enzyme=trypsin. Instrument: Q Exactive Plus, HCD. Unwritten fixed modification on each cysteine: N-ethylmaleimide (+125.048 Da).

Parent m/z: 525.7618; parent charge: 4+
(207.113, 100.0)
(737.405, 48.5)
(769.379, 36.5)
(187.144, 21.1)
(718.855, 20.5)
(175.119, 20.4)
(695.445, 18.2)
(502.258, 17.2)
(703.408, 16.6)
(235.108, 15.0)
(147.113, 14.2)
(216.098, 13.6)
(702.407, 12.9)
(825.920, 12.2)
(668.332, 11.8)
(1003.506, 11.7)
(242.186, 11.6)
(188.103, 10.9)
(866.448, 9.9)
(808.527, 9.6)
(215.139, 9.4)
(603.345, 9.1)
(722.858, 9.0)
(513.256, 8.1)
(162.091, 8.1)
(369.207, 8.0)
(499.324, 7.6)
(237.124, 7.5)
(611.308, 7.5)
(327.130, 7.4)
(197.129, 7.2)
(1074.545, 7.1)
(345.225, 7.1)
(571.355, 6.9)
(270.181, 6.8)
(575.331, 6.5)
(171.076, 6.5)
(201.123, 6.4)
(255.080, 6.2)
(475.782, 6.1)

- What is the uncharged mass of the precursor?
  2099.018 Da, found by subtracting 1.00728 from the m/z and multiplying the difference by 4.

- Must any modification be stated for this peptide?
  Negative.

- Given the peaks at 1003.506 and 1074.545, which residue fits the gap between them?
  A gap of 71.039 fits alanine (A), residue mass 71.037.

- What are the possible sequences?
  SFNTLTTNFAHEPSAHLGR, near certain

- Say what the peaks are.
  207.113 a2; 737.405 y7; 769.379 y14²⁺; 187.144 internal-TL-CO; 718.855 y13²⁺; 175.119 y1; 502.258 y9²⁺; 235.108 b2; 216.098 internal-NT; 825.920 y15²⁺; 668.332 y12²⁺; 1003.506 y9; 188.103 internal-NT-CO; 866.448 y8; 215.139 internal-TL; 513.256 y14³⁺; 369.207 y7²⁺; 611.308 y11²⁺; 197.129 internal-TL-H2O; 1074.545 y10; 345.225 y3

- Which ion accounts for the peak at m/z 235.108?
  m/z 235.108, ion b2, the first 2 residues (SF), charge 1+.